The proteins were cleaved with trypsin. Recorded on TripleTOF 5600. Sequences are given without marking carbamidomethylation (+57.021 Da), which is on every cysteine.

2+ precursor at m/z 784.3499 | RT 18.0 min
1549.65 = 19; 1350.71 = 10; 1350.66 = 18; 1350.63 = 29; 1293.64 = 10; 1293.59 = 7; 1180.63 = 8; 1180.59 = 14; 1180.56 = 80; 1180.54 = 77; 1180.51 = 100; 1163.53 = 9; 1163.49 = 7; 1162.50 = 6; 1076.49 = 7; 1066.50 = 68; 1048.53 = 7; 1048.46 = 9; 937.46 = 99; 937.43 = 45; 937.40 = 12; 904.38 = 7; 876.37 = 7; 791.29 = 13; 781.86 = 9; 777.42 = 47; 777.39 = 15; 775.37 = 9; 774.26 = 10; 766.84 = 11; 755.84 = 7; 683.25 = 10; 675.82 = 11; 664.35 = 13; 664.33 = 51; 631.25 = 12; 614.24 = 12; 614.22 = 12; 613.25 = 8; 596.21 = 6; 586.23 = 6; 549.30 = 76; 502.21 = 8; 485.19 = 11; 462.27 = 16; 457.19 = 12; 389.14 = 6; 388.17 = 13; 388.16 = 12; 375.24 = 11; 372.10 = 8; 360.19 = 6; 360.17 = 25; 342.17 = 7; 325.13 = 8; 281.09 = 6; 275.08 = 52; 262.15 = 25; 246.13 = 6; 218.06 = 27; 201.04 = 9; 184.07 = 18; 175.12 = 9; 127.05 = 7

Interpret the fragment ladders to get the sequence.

Precursor (2+) at m/z 784.3499: neutral mass 1566.685 Da.

y ladder, read from the C-terminal end, beginning with water plus a proton (19.018):
y1 175.12: +156.10 = R
y2 262.15: +87.03 = S
y3 375.24: +113.09 = L/I
y4 462.27: +87.03 = S
y5 549.30: +87.03 = S
y6 664.33: +115.03 = D
y7 777.42: +113.09 = L/I
y9 1066.50: +289.08 = a mass that would fit C(+57.02) + E
y10 1180.54: +114.04 = N
y12 1350.63: +170.09 = a mass that would fit A + V, or G + L/I
From the last y ion to the intact peptide (MH+): 217.06 = a mass that would fit C(+57.02) + G

Series: b; read from: N-terminus; start: a proton (1.007):
b2 218.06: +217.05 = a mass that would fit C(+57.02) + G
b3 275.08: +57.02 = G
b4 388.16: +113.08 = L/I
b5 502.21: +114.05 = N
b6 631.25: +129.04 = E
b7 791.29: +160.04 = C(+57.02)
b8 904.38: +113.09 = L/I

Partial sequence: [gap 217.05]GLNECLDSSLSR. Mass does not tell L from I, so L stands for either.

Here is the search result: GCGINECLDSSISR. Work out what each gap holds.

GC(cam) weighs 217.052, for the gap of 217.05.
Peptide mass: 1566.677 Da (calculated).

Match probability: 99%
Peak labels:
ion	m/z
y1	175.12
y2	262.15
y3	375.24
y4	462.27
y5	549.30
y6	664.33
y7	777.42
y8	937.43
y9	1066.50
y10	1180.54
y11	1293.59
y12	1350.63
y12++	675.82
y13++	755.84
b2	218.06
b3	275.08
b4	388.16
b5	502.21
b6	631.25
b7	791.29
b8	904.38
y9-H2O	1048.46
y10-H2O	1162.50
y10-NH3	1163.49
b5-NH3	485.19
b6-NH3	614.22
b7-NH3	774.26
a4	360.17
a8	876.37